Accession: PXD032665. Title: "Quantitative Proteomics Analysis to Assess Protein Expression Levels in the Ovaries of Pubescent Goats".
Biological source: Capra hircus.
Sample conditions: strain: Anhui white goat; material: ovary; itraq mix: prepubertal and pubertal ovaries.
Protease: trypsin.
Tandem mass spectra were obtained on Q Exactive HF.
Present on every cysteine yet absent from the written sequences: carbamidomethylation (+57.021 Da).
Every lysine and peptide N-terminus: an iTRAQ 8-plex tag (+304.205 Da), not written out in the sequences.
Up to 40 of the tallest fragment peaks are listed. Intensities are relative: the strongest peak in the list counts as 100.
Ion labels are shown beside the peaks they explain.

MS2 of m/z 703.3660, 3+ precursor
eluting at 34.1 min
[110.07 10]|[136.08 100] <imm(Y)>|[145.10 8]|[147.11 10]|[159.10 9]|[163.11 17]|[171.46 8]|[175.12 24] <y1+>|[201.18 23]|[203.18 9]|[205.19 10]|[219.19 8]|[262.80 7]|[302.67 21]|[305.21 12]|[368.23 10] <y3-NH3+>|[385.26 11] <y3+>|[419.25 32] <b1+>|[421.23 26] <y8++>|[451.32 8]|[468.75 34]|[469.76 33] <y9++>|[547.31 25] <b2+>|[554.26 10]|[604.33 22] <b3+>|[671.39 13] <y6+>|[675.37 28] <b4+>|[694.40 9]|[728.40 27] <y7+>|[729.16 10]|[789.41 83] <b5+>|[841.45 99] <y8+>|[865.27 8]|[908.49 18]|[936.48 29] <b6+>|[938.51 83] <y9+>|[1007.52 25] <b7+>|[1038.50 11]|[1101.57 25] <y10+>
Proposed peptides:
1) NQGANFAYPP[+15.9949]GGTQPIR (prob. 90%)
PTMs: oxidation on P10
Elemental formula: C86[13C]7H142N27[15N]O28
Error: +0.4 ppm
Matched intensity: 73%
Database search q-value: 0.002
Protein: Basement membrane-specific heparan sulfate proteoglycan core protein (HSPG2, A0A452EN03)
Location: 2325-2341
Protein's organism: Capra hircus
Measured neutral mass: 2107.076 Da